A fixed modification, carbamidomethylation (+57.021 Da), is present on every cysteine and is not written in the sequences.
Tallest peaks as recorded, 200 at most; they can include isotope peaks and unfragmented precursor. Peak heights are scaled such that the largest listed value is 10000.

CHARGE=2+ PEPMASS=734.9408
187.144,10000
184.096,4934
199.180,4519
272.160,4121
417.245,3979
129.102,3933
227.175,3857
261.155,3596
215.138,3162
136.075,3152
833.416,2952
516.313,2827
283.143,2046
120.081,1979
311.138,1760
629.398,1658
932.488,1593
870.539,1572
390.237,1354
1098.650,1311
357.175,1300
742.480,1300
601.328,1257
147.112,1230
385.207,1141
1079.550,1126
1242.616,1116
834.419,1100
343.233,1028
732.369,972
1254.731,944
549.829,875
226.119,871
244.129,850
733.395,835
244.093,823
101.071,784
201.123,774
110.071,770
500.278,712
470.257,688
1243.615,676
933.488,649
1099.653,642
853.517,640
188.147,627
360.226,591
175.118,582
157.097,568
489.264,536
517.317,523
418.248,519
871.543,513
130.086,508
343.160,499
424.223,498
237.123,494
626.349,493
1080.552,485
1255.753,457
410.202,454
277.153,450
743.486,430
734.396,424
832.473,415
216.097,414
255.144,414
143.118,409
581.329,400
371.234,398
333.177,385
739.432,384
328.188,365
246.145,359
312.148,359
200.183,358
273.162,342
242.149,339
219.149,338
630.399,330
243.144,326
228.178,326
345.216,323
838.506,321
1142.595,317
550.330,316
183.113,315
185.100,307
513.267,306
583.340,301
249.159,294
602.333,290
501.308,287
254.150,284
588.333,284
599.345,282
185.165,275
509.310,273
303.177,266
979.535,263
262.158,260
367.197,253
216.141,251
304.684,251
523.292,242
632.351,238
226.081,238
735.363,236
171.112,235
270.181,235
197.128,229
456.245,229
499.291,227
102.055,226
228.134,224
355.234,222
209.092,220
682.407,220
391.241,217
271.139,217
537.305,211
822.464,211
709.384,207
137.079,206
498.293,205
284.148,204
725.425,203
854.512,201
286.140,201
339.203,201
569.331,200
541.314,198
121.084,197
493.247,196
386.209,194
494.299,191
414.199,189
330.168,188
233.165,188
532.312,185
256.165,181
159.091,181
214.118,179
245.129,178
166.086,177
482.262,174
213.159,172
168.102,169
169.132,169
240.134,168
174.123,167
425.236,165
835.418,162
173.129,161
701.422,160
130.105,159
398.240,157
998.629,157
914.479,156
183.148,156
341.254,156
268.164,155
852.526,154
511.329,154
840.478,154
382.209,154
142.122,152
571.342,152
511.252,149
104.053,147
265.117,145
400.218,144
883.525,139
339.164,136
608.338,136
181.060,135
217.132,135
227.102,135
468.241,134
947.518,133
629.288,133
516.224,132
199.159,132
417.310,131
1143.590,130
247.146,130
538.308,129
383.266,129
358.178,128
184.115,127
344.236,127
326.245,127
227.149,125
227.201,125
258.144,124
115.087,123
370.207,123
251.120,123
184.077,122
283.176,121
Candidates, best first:
* TLGVK(succ)QLIVGVNK	highly likely, 90%
Precursor mass error: +0.7 ppm
Matched intensity: 45%
Cleavages seen: 11 of 12
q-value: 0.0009
Termini: one end was not made by the enzyme
Matched peaks:
m/z 147.112: y1
m/z 261.155: y2
m/z 360.226: y3
m/z 417.245: y4
m/z 516.313: y5
m/z 629.398: y6
m/z 742.480: y7
m/z 870.539: y8
m/z 1098.650: y9
m/z 549.829: y9 2+
m/z 1254.731: y11
m/z 215.138: b2
m/z 272.160: b3
m/z 599.345: b5
m/z 840.478: b7
m/z 129.102: y1-H2O
m/z 130.086: y1-NH3
m/z 243.144: y2-H2O
m/z 244.129: y2-NH3
m/z 400.218: y4-NH3
m/z 499.291: y5-NH3
m/z 853.517: y8-NH3
m/z 541.314: y9-NH3 2+
m/z 197.128: b2-H2O
m/z 254.150: b3-H2O
m/z 581.329: b5-H2O
m/z 709.384: b6-H2O
m/z 822.464: b7-H2O
m/z 187.144: a2
m/z 571.342: a5
m/z 256.165: internal VGV
m/z 270.181: internal LGV
m/z 271.139: internal GVN
m/z 326.245: internal LIV
m/z 355.234: internal QLI
m/z 370.207: internal VGVN
m/z 383.266: internal LIVG
m/z 385.207: internal GVK(succ)
m/z 456.245: internal VK(succ)Q
m/z 470.257: internal K(succ)QL
m/z 498.293: internal LGVK(succ)
m/z 513.267: internal GVK(succ)Q
m/z 569.331: internal VK(succ)QL
m/z 583.340: internal K(succ)QLI
m/z 101.071: Q immonium
m/z 130.105: y1-H2O isotope
m/z 188.147: a2 isotope
m/z 216.141: b2 isotope
m/z 245.129: y2-NH3 isotope
m/z 262.158: y2 isotope
m/z 273.162: b3 isotope
m/z 386.209: internal GVK(succ) isotope
m/z 418.248: y4 isotope
m/z 517.317: y5 isotope
m/z 550.330: y9 2+ isotope
m/z 630.399: y6 isotope
m/z 743.486: y7 isotope
m/z 854.512: y8-NH3 isotope
m/z 871.543: y8 isotope
m/z 1099.653: y9 isotope

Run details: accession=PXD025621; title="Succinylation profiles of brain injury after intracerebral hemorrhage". Biological source: Mus musculus. Sample conditions: strain: C57BL/6; material: brain tissue; treatment: sham (saline injection); time: 3 days after surgery; extract: succinyllysine-enriched peptides. Peptides were generated by digestion with trypsin. Instrument: Q Exactive HF; fragmentation: HCD.